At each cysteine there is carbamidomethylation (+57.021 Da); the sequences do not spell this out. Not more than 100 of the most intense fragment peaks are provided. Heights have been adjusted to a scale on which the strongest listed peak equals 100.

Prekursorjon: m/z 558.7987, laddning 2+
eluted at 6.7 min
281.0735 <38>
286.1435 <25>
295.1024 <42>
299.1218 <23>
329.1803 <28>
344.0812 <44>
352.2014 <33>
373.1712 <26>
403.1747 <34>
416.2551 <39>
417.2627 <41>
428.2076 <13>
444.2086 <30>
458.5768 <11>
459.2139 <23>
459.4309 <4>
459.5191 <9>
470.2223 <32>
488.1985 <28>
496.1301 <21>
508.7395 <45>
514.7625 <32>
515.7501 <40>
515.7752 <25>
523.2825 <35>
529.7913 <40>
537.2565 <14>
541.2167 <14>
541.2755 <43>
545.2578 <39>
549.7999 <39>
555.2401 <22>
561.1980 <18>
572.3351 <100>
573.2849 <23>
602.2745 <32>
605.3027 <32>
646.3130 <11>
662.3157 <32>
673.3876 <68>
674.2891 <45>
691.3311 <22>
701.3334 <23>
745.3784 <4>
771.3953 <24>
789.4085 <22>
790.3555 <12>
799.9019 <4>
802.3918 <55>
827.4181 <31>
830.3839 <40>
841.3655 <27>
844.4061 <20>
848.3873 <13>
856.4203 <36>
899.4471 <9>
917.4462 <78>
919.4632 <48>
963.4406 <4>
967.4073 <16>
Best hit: AKEDTGVTAPK, probability 0.99
Chemical formula: C47H81N13O18 | Error: +0.5 ppm | Backbone bonds with an ion: 8 of 10 | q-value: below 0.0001 | Protein: Tricalbin-1 (TCB1, Q12466) | Protein's organism: Saccharomyces cerevisiae
Assignments: [(329.1803, "b3"), (373.1712, "int. KED"), (416.2551, "y4"), (428.2076, "b9-H2O^2+"), (444.2086, "b4"), (514.7625, "y10-NH3^2+"), (523.2825, "y10^2+"), (545.2578, "b5"), (549.7999, "parent-H2O^2+"), (572.3351, "y6"), (602.2745, "b6"), (673.3876, "y7"), (701.3334, "b7"), (771.3953, "y8-NH3"), (802.3918, "b8"), (856.4203, "b9-NH3"), (899.4471, "y9-H2O"), (917.4462, "y9")]

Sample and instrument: The sample analysed here came from Saccharomyces cerevisiae. Sample details: strain: BY4741; material: isolated vacuoles; genotype: wild type; time: stationary phase. Digested with trypsin.